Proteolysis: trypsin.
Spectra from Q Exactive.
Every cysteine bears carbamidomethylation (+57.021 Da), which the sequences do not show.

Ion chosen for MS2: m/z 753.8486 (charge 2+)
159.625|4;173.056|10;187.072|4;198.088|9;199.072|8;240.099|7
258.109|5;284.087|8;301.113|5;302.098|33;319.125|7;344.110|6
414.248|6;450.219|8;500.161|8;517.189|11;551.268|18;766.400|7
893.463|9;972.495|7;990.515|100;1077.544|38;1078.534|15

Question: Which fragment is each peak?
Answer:
  173.056 b2
  187.072 internal-GE
  240.099 internal-EQ-H2O
  258.109 internal-EQ
  284.087 b3-H2O
  302.098 b3
  450.219 y4
  500.161 b5-NH3
  517.189 b5
  551.268 y5
  893.463 y9
  972.495 y10-H2O
  990.515 y10
  1077.544 y11

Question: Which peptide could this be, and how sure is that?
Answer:
1) DGEQSPGATLTSSEK, probability 99%

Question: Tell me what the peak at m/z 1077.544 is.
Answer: At m/z 1077.544: y11, corresponding to the last 11 residues (SPGATLTSSEK), charge 1+.